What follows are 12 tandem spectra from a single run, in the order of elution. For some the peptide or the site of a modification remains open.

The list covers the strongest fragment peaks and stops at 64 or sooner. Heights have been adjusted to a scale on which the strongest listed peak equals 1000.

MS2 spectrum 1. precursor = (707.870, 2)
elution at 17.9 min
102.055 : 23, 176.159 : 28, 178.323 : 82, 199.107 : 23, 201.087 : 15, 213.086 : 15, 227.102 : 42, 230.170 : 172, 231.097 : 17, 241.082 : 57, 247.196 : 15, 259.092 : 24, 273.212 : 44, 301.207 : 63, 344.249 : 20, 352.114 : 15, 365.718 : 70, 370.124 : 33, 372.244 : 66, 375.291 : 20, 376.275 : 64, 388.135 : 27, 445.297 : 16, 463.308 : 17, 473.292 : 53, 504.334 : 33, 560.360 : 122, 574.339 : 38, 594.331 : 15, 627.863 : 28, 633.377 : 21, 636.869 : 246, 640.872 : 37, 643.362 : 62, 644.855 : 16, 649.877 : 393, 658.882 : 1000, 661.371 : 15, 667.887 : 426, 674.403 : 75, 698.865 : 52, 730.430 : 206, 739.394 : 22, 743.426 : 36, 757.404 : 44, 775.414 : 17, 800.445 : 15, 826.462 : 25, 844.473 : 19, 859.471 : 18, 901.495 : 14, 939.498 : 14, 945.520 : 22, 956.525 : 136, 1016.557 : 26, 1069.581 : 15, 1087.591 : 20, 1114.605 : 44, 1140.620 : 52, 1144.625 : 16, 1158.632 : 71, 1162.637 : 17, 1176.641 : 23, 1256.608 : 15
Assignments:
y1 +K(tmt) 376.28
y2 +S 463.31
y3 +P 560.36
y4 +N 674.40
b1 +(tmt)-A 301.21
b2 +A 372.24
b3 +T 473.29
b4 +T 574.34
y5-H3PO4 743.43
y6-H3PO4 844.47
y7-H3PO4 945.52
y8-H3PO4 1016.56
b5-H3PO4 643.36
b6-H3PO4 757.40
a1 273.21
a2 344.25
a3 445.30
precursor-H3PO4++ 658.88
precursor-H2O++ 698.87
whole tag 230.17
Interpretation: (tmt)-AATTS(ph)NPSK(tmt), probability 95%
Intensity explained: 45%; Cleavages seen: 8 of 8; From protein: Cysteine and glycine-rich protein 3 (Csrp3, P50462); Protein positions: 101-109

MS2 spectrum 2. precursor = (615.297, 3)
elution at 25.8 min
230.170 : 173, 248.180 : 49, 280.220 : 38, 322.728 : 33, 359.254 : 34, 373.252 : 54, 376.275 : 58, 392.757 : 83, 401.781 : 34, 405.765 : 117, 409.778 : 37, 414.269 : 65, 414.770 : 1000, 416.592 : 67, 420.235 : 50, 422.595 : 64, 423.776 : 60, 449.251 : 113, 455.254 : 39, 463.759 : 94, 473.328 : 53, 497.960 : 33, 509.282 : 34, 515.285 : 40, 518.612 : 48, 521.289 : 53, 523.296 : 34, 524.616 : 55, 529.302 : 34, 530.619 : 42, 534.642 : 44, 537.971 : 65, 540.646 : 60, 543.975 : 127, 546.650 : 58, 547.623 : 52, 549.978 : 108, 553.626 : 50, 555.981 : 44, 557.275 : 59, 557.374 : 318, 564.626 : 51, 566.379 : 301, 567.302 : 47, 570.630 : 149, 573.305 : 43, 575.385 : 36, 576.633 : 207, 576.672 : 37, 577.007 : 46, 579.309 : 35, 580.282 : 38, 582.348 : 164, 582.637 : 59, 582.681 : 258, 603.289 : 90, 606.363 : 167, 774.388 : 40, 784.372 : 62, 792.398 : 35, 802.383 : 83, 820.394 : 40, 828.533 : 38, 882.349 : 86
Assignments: -
Interpretation: no confident match

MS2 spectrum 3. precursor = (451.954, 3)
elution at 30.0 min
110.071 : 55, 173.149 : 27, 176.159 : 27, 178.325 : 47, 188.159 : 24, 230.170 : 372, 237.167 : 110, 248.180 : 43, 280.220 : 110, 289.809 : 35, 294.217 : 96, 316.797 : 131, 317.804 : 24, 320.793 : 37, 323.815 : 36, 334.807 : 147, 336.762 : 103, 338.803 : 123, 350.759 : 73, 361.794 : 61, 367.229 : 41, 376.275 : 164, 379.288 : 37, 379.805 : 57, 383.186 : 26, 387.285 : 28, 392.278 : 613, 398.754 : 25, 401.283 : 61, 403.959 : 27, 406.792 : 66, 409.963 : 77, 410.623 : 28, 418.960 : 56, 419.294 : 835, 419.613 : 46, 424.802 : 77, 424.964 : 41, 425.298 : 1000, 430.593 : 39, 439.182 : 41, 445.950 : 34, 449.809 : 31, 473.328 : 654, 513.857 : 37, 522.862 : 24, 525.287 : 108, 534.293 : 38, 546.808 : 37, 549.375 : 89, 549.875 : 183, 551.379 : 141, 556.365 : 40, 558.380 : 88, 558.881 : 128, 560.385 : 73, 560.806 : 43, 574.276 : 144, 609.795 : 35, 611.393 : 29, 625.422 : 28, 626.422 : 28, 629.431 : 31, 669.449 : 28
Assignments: -
Interpretation: no confident match

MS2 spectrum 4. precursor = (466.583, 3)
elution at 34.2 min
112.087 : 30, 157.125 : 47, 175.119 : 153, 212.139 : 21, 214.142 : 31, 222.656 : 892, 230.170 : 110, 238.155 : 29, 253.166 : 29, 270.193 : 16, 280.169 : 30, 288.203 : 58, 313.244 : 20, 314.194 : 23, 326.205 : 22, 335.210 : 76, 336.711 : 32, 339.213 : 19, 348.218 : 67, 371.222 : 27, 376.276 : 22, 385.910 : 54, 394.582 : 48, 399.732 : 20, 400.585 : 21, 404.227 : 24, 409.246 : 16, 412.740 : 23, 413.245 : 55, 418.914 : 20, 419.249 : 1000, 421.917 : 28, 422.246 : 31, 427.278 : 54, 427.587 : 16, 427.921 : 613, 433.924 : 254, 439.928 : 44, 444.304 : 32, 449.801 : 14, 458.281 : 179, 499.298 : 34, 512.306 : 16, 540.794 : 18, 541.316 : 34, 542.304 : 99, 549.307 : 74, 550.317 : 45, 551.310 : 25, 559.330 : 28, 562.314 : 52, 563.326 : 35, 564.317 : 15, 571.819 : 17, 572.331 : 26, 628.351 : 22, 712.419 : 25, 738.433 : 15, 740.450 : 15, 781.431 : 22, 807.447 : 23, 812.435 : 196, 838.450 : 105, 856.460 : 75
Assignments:
y1 +R 175.12
y2 +L 288.20
y3 +R 444.30
y3++ 222.66
y4 +D 559.33
y4++ 280.17
y5++ +L 336.71
y2-H2O 270.19
y3-NH3 427.28
y3-NH3++ 214.14
y4-NH3 542.30
y6-H2O++ 371.22
b3-H3PO4 541.32
b4-H3PO4 628.35
b6-H3PO4 856.46
b8-H3PO4++ 563.33
precursor-H3PO4+++ 433.92
Imm-R-NH3 112.09
whole tag 230.17
Interpretation: (tmt)-S(ph)ELSLDRLR, probability 55%; else (tmt)-SELS(ph)LDRLR, probability 35%
From protein: DNA-directed RNA polymerase I subunit RPA1 (Polr1a, O35134); Protein positions: 1192-1200

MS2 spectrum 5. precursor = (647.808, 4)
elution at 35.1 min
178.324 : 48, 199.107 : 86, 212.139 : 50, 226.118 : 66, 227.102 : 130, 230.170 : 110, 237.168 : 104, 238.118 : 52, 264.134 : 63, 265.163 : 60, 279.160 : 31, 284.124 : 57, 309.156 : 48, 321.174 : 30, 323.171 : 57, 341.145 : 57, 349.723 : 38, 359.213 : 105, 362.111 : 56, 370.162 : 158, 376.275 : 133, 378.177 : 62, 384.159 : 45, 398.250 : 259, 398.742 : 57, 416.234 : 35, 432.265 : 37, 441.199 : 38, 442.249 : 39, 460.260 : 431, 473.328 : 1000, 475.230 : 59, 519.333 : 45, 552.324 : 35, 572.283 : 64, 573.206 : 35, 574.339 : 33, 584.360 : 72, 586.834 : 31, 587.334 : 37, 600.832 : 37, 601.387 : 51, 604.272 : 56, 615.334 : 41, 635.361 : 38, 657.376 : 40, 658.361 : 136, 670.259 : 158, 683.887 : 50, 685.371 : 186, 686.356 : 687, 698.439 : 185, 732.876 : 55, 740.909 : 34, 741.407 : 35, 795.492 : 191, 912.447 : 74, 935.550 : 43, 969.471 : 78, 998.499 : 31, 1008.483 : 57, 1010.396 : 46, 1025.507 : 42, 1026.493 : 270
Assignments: -
Interpretation: not identified

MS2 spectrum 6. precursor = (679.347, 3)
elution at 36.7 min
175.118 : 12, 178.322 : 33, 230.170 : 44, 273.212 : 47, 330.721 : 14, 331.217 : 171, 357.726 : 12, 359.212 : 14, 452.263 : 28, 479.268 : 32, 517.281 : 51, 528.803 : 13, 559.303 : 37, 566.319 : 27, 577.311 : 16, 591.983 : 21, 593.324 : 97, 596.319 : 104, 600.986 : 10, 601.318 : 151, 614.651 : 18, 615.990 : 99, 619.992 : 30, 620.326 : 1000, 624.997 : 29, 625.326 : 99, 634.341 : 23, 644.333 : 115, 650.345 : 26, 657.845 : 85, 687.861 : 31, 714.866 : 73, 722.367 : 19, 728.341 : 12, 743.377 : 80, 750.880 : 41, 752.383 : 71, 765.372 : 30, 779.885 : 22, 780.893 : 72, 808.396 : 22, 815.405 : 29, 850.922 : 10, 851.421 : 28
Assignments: -
Interpretation: unidentified

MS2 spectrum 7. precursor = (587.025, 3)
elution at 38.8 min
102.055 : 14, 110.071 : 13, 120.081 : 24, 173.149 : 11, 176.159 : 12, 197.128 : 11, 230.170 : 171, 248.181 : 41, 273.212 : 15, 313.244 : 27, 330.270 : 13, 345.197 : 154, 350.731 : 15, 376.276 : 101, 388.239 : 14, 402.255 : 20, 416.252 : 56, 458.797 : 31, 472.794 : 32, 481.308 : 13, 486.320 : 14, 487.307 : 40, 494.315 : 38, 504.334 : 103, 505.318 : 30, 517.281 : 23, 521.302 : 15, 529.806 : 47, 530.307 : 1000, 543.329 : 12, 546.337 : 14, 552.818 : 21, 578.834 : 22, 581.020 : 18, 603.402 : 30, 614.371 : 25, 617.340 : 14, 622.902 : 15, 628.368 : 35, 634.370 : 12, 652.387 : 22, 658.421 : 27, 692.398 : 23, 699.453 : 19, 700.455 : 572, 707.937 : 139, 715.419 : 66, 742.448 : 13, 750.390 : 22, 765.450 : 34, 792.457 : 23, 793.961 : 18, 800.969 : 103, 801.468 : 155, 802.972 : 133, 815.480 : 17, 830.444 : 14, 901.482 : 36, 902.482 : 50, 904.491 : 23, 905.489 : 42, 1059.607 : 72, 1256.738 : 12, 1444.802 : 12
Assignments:
y1 +K(tmt) 376.28
y2 +Q 504.33
y3 +V 603.40
b2 +(tmt)-K(tmt)Y(ph) 830.44
b3 +A 901.48
b5++ +RV 578.83
b6++ +V 628.37
b7++ +Q 692.40
y2-H2O 486.32
y2-NH3 487.31
precursor-H2O+++ 581.02
whole tag 230.17
Interpretation: (tmt)-K(tmt)Y(ph)ARVVQK(tmt), probability 75%

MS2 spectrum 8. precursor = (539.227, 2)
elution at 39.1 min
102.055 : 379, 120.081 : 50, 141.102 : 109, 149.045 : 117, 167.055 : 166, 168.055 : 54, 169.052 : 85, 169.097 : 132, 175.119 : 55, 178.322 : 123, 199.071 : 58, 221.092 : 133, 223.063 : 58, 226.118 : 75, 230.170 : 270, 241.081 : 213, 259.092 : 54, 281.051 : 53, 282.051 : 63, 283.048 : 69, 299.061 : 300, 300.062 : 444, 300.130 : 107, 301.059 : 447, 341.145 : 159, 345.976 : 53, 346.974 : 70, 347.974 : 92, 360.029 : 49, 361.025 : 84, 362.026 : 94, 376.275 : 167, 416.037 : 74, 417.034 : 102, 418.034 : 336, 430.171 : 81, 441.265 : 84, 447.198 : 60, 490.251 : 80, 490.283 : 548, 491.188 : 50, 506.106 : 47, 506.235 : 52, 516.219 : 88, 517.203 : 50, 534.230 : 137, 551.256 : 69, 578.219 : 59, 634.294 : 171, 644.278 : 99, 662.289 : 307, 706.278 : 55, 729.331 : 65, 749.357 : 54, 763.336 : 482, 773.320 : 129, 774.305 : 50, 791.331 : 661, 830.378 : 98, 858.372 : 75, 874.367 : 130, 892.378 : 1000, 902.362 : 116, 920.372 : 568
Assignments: -
Interpretation: unknown

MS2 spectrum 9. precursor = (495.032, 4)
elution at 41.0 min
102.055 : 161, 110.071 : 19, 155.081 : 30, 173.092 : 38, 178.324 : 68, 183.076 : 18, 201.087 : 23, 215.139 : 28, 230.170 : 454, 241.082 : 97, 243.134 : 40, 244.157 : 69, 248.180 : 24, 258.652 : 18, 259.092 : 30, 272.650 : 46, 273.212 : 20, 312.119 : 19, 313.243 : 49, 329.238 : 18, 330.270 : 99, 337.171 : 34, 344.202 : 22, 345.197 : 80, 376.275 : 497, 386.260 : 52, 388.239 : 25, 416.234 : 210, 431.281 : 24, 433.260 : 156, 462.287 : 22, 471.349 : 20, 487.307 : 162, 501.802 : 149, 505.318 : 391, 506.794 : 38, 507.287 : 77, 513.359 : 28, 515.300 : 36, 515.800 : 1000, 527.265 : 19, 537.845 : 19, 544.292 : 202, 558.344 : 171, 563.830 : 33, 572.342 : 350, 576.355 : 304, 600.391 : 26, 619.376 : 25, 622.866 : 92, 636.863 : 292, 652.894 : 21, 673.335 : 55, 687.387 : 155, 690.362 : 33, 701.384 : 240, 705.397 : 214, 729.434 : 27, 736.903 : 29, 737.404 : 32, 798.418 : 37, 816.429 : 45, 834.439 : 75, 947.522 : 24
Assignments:
y1 +K(tmt) 376.28
y7 947.52
y8++ +K(tmt) 652.89
b2 +(tmt)-AD 416.23
b3 +Q 544.29
b4 +E 673.34
b5++ +K(tmt) 515.80
b3-NH3 527.27
b5-H2O++ 506.79
b5-NH3++ 507.29
a1 273.21
a2 388.24
int(EK(tmt)A) 558.34
Imm-E 102.06
whole tag 230.17
Interpretation: (tmt)-ADQEK(tmt)AMQGSPK(tmt), probability 45%

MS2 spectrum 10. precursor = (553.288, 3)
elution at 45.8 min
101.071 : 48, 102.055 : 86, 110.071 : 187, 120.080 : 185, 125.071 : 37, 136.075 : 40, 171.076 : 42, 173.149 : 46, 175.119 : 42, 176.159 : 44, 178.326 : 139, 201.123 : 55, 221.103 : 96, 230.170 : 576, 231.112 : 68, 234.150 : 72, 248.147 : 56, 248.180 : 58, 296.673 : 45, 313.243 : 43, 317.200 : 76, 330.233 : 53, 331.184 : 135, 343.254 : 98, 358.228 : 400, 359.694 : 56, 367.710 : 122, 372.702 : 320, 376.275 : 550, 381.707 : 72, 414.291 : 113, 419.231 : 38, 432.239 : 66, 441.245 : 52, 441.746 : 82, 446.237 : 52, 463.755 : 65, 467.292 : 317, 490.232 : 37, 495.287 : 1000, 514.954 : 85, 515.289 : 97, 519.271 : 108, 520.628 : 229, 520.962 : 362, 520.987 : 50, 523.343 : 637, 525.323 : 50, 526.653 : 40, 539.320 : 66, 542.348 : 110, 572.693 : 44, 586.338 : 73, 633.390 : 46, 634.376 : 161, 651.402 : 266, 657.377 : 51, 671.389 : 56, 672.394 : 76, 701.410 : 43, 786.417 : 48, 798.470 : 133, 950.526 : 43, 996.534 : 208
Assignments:
y1 +K(tmt) 376.28
y2 +F 523.34
y3 +Q 651.40
y4 +F 798.47
b1 +(tmt)-Q 358.23
b2 +H 495.29
b2++ 248.15
b3++ +P 296.67
y3-H2O 633.39
y3-NH3 634.38
y5-NH3++ 441.75
b4-H3PO4++ 331.18
b5-H3PO4++ 381.71
b7-H3PO4++ 519.27
a1 330.23
a2 467.29
precursor-H3PO4+++ 520.63
Imm-Q 101.07
Imm-H 110.07
Imm-F 120.08
whole tag 230.17
precursor-H3PO4+++ isotope 520.96
Interpretation: (tmt)-QHPS(ph)TFQFK(tmt), probability 95%
Intensity explained: 65%; Cleavages seen: 7 of 8; From protein: Nebulin (Neb, A0A571BF58); Protein positions: 2201-2209

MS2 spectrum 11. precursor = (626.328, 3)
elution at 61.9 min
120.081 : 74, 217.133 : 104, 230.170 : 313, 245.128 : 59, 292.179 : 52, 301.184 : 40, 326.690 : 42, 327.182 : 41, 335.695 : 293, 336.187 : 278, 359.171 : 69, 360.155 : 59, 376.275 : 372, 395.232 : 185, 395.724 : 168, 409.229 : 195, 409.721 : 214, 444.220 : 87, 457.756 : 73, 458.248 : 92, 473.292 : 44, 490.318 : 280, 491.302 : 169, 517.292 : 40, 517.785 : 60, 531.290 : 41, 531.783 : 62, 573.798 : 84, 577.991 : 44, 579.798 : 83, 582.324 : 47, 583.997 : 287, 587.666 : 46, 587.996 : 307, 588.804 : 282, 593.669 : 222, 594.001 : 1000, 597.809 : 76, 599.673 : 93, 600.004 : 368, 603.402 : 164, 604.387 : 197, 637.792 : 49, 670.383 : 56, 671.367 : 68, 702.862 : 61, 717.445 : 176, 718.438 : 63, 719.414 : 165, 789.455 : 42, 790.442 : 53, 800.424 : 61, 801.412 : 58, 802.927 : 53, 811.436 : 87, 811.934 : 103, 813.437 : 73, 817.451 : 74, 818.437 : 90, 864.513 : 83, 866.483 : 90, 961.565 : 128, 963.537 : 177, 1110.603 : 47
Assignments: -
Interpretation: unidentified

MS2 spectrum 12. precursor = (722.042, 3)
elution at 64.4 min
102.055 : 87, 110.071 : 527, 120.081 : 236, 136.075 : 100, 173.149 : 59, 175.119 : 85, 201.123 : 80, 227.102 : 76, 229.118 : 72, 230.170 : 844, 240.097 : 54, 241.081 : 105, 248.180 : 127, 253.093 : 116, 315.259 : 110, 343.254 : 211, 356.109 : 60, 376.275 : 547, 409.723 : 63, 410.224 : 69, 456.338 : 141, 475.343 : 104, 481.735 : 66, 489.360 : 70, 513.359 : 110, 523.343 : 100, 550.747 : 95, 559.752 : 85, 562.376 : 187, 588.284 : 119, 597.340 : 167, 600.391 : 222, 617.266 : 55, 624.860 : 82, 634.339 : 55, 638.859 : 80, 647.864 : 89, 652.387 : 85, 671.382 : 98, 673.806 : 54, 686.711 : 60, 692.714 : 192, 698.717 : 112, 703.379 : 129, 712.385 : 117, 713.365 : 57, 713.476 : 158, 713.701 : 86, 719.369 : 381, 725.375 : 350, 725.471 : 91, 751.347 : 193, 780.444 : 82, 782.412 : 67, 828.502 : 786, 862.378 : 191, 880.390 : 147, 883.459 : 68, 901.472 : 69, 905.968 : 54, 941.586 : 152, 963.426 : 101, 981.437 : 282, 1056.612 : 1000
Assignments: -
Interpretation: unassigned

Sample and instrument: The material is from Mus musculus. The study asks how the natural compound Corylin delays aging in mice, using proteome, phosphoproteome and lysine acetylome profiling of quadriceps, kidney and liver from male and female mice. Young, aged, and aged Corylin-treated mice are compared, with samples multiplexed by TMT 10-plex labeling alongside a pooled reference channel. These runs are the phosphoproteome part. Sample conditions: strain: C57BL/6J; material: quadriceps muscle; extract: TiO2 phosphopeptide enrichment (acetyl-lysine flow-through); sex: female; mixed groups: young, aged, aged + Corylin, pooled reference. Protein cleavage by trypsin. Instrument of acquisition: Orbitrap Fusion Lumos.